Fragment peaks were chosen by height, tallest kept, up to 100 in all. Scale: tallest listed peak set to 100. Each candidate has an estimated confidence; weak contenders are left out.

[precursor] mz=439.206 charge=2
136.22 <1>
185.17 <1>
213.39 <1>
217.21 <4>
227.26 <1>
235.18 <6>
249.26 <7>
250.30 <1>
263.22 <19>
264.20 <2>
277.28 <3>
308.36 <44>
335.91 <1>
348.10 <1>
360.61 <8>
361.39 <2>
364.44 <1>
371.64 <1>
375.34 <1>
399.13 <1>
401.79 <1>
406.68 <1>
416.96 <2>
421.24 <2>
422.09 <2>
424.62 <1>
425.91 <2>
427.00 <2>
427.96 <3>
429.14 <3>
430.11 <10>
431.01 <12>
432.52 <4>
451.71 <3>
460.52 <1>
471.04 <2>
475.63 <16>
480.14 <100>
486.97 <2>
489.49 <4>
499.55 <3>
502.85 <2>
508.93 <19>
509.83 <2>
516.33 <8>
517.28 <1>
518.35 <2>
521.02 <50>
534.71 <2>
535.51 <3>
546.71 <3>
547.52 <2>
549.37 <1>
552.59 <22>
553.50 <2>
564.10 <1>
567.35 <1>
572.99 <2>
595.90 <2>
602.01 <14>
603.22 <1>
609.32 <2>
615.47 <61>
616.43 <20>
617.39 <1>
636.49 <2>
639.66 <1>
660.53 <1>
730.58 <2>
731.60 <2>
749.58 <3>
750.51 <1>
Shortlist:
- FDPDEVR (75%)
Assigned peaks: b2 (263.22); y5(2+) (308.36); b3 (360.61); precursor-H2O(2+) (430.11); b4 (475.63); y5 (615.47); y5 isotope (616.43)

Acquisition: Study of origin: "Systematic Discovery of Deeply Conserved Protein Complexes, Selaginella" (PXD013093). Species: Selaginella moellendorffii. The sample: run type: fraction series; material: green tissue; extract: native protein extract, size exclusion chromatography; fraction: SEC fraction 20. Peptides were produced with trypsin as the protease. Source instrument: Orbitrap Fusion Lumos. Fragment tolerance: 0.5 m/z.